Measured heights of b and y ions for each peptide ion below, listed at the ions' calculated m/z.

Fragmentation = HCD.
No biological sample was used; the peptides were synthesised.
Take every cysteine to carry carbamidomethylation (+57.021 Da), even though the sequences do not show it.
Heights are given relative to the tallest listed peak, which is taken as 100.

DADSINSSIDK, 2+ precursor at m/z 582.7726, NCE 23
mz:147.113 | height:6 | label:y1; mz:187.071 | height:56 | label:b2; mz:262.140 | height:17 | label:y2; mz:302.098 | height:42 | label:b3; mz:375.224 | height:5 | label:y3; mz:388.711 | height:2 | label:y7++;
mz:389.130 | height:31 | label:b4; mz:432.227 | height:1 | label:y8++; mz:462.256 | height:11 | label:y4; mz:489.741 | height:16 | label:y9++; mz:502.214 | height:11 | label:b5; mz:525.259 | height:4 | label:y10++;
mz:549.288 | height:21 | label:y5; mz:616.257 | height:6 | label:b6; mz:663.331 | height:100 | label:y6; mz:703.289 | height:2 | label:b7; mz:776.415 | height:37 | label:y7; mz:790.321 | height:1 | label:b8;
mz:863.447 | height:56 | label:y8; mz:903.405 | height:2 | label:b9; mz:978.474 | height:80 | label:y9; mz:1018.432 | height:2 | label:b10

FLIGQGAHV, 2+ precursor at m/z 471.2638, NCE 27
mz:118.086 | height:1 | label:y1; mz:255.145 | height:21 | label:y2; mz:261.160 | height:81 | label:b2; mz:284.646 | height:1 | label:y6++; mz:326.182 | height:2 | label:y3; mz:341.188 | height:13 | label:y7++;
mz:374.244 | height:3 | label:b3; mz:383.204 | height:11 | label:y4; mz:397.730 | height:4 | label:y8++; mz:412.724 | height:1 | label:b8++; mz:431.265 | height:1 | label:b4; mz:511.262 | height:5 | label:y5;
mz:559.324 | height:1 | label:b5; mz:568.284 | height:72 | label:y6; mz:681.368 | height:100 | label:y7; mz:687.382 | height:1 | label:b7; mz:794.452 | height:8 | label:y8; mz:824.441 | height:1 | label:b8

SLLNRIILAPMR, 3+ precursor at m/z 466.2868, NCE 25
mz:175.119 | height:2 | label:y1; mz:201.123 | height:13 | label:b2; mz:202.110 | height:4 | label:y3++; mz:237.628 | height:1 | label:y4++; mz:292.679 | height:3 | label:b5++; mz:294.170 | height:1 | label:y5++;
mz:306.159 | height:1 | label:y2; mz:314.207 | height:1 | label:b3; mz:349.221 | height:2 | label:b6++; mz:403.212 | height:15 | label:y3; mz:405.763 | height:2 | label:b7++; mz:428.250 | height:1 | label:b4;
mz:462.305 | height:1 | label:b8++; mz:474.249 | height:11 | label:y4; mz:485.305 | height:1 | label:y8++; mz:497.824 | height:1 | label:b9++; mz:542.326 | height:17 | label:y9++; mz:584.352 | height:5 | label:b5;
mz:587.333 | height:23 | label:y5; mz:598.868 | height:100 | label:y10++; mz:655.410 | height:3 | label:y11++; mz:697.436 | height:13 | label:b6; mz:700.417 | height:4 | label:y6; mz:810.520 | height:7 | label:b7;
mz:813.502 | height:1 | label:y7; mz:923.604 | height:2 | label:b8; mz:994.641 | height:1 | label:b9

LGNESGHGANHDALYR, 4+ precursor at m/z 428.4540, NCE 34
mz:171.113 | height:25 | label:b2; mz:175.119 | height:51 | label:y1; mz:338.182 | height:22 | label:y2; mz:385.188 | height:7 | label:y10+++; mz:387.698 | height:34 | label:y6++; mz:404.195 | height:11 | label:y11+++;
mz:433.206 | height:15 | label:y12+++; mz:444.720 | height:9 | label:y7++; mz:451.266 | height:34 | label:y3; mz:458.545 | height:5 | label:b14+++; mz:476.220 | height:8 | label:y13+++; mz:480.238 | height:8 | label:y8++;
mz:508.749 | height:66 | label:y9++; mz:522.303 | height:100 | label:y4; mz:577.279 | height:52 | label:y10++; mz:605.789 | height:39 | label:y11++; mz:637.330 | height:96 | label:y5; mz:649.305 | height:69 | label:y12++;
mz:713.827 | height:23 | label:y13++; mz:774.389 | height:19 | label:y6; mz:888.432 | height:16 | label:y7; mz:959.469 | height:9 | label:y8; mz:1016.491 | height:37 | label:y9

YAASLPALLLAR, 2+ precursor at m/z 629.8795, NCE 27
mz:175.119 | height:1 | label:y1; mz:235.108 | height:34 | label:b2; mz:246.156 | height:2 | label:y2; mz:306.145 | height:12 | label:b3; mz:359.240 | height:3 | label:y3; mz:377.253 | height:12 | label:y7++;
mz:393.177 | height:9 | label:b4; mz:433.795 | height:3 | label:y8++; mz:472.324 | height:3 | label:y4; mz:477.311 | height:1 | label:y9++; mz:506.261 | height:8 | label:b5; mz:512.829 | height:1 | label:y10++;
mz:548.348 | height:1 | label:y11++; mz:585.408 | height:2 | label:y5; mz:603.314 | height:1 | label:b6; mz:656.445 | height:2 | label:y6; mz:674.351 | height:1 | label:b7; mz:753.498 | height:100 | label:y7;
mz:787.435 | height:1 | label:b8; mz:866.582 | height:7 | label:y8; mz:900.519 | height:1 | label:b9; mz:953.614 | height:12 | label:y9; mz:1013.603 | height:1 | label:b10; mz:1024.651 | height:16 | label:y10;
mz:1095.688 | height:3 | label:y11

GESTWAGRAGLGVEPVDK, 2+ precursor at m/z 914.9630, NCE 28
mz:147.113 | height:16 | label:y1; mz:187.071 | height:3 | label:b2; mz:262.140 | height:31 | label:y2; mz:361.208 | height:3 | label:y3; mz:375.151 | height:1 | label:b4; mz:458.261 | height:100 | label:y4;
mz:561.230 | height:1 | label:b5; mz:572.281 | height:1 | label:b12++; mz:587.304 | height:20 | label:y5; mz:599.333 | height:1 | label:y12++; mz:621.815 | height:2 | label:b13++; mz:632.267 | height:1 | label:b6;
mz:634.852 | height:1 | label:y13++; mz:727.891 | height:8 | label:y14++; mz:734.863 | height:6 | label:b15++; mz:743.393 | height:12 | label:y7; mz:778.415 | height:5 | label:y15++; mz:784.397 | height:2 | label:b16++;
mz:821.931 | height:28 | label:y16++; mz:841.910 | height:9 | label:b17++; mz:845.390 | height:7 | label:b8; mz:856.477 | height:4 | label:y8; mz:913.499 | height:5 | label:y9; mz:916.427 | height:6 | label:b9;
mz:973.449 | height:4 | label:b10; mz:984.536 | height:6 | label:y10; mz:1086.533 | height:14 | label:b11; mz:1143.554 | height:4 | label:b12; mz:1197.659 | height:10 | label:y12; mz:1242.623 | height:27 | label:b13;
mz:1268.696 | height:11 | label:y13; mz:1371.665 | height:82 | label:b14; mz:1454.775 | height:2 | label:y14; mz:1567.786 | height:10 | label:b16; mz:1682.813 | height:9 | label:b17

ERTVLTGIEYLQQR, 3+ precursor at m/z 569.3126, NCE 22
mz:175.119 | height:13 | label:y1; mz:216.122 | height:4 | label:y3++; mz:272.664 | height:12 | label:y4++; mz:286.151 | height:3 | label:b2; mz:303.178 | height:36 | label:y2; mz:350.703 | height:5 | label:b6++;
mz:354.195 | height:36 | label:y5++; mz:379.214 | height:22 | label:b7++; mz:387.199 | height:1 | label:b3; mz:418.717 | height:18 | label:y6++; mz:431.236 | height:99 | label:y3; mz:435.756 | height:33 | label:b8++;
mz:475.259 | height:8 | label:y7++; mz:486.267 | height:14 | label:b4; mz:500.277 | height:41 | label:b9++; mz:503.769 | height:4 | label:y8++; mz:544.320 | height:72 | label:y4; mz:554.293 | height:6 | label:y9++;
mz:581.809 | height:27 | label:b10++; mz:599.351 | height:21 | label:b5; mz:610.835 | height:1 | label:y10++; mz:638.351 | height:9 | label:b11++; mz:700.399 | height:19 | label:b6; mz:702.380 | height:4 | label:b12++;
mz:707.383 | height:100 | label:y5; mz:710.893 | height:1 | label:y12++; mz:757.420 | height:91 | label:b7; mz:766.409 | height:2 | label:b13++; mz:836.426 | height:74 | label:y6; mz:870.504 | height:39 | label:b8;
mz:949.510 | height:2 | label:y7; mz:999.547 | height:33 | label:b9; mz:1006.532 | height:5 | label:y8; mz:1107.579 | height:1 | label:y9; mz:1162.610 | height:12 | label:b10; mz:1275.694 | height:2 | label:b11

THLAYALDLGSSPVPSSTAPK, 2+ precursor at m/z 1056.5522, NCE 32
mz:147.113 | height:6 | label:y1; mz:239.114 | height:100 | label:b2; mz:244.166 | height:42 | label:y2; mz:315.203 | height:10 | label:y3; mz:352.198 | height:88 | label:b3; mz:416.250 | height:5 | label:y4;
mz:423.235 | height:56 | label:b4; mz:503.282 | height:9 | label:y5; mz:586.298 | height:29 | label:b5; mz:657.336 | height:42 | label:b6; mz:687.367 | height:99 | label:y7; mz:770.420 | height:25 | label:b7;
mz:883.488 | height:31 | label:y9; mz:885.446 | height:35 | label:b8; mz:970.520 | height:20 | label:y10; mz:998.531 | height:20 | label:b9; mz:1055.552 | height:7 | label:b10; mz:1057.552 | height:50 | label:y11;
mz:1114.574 | height:40 | label:y12; mz:1142.584 | height:5 | label:b11; mz:1227.658 | height:20 | label:y13; mz:1229.616 | height:7 | label:b12; mz:1326.669 | height:2 | label:b13; mz:1342.685 | height:27 | label:y14;
mz:1425.737 | height:11 | label:b14; mz:1455.769 | height:21 | label:y15; mz:1526.806 | height:20 | label:y16; mz:1689.869 | height:13 | label:y17; mz:1760.906 | height:10 | label:y18

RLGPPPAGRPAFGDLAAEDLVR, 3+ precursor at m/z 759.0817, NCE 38
mz:175.119 | height:72 | label:y1; mz:212.637 | height:3 | label:b4++; mz:261.163 | height:10 | label:b5++; mz:270.192 | height:6 | label:b2; mz:274.187 | height:7 | label:y2; mz:309.690 | height:4 | label:b6++;
mz:327.214 | height:21 | label:b3; mz:387.211 | height:3 | label:y7++; mz:387.271 | height:73 | label:y3; mz:424.267 | height:11 | label:b4; mz:443.753 | height:5 | label:y8++; mz:451.770 | height:30 | label:b9++;
mz:502.298 | height:16 | label:y4; mz:521.319 | height:4 | label:b5; mz:535.815 | height:4 | label:b11++; mz:631.341 | height:5 | label:y5; mz:637.859 | height:2 | label:b13++; mz:687.357 | height:16 | label:y13++;
mz:689.409 | height:8 | label:b7; mz:695.373 | height:97 | label:b14++; mz:702.378 | height:12 | label:y6; mz:746.431 | height:17 | label:b8; mz:751.915 | height:14 | label:b15++; mz:773.415 | height:25 | label:y7;
mz:787.434 | height:15 | label:b16++; mz:822.952 | height:9 | label:b17++; mz:877.963 | height:12 | label:y17++; mz:886.499 | height:58 | label:y8; mz:926.489 | height:17 | label:y18++; mz:944.987 | height:100 | label:b19++;
mz:975.016 | height:9 | label:y19++; mz:1001.526 | height:17 | label:y9; mz:1001.529 | height:17 | label:b20++; mz:1003.526 | height:20 | label:y20++; mz:1051.063 | height:4 | label:b21++; mz:1058.548 | height:22 | label:y10;
mz:1060.068 | height:15 | label:y21++; mz:1205.616 | height:12 | label:y11; mz:1276.653 | height:8 | label:y12; mz:1373.706 | height:32 | label:y13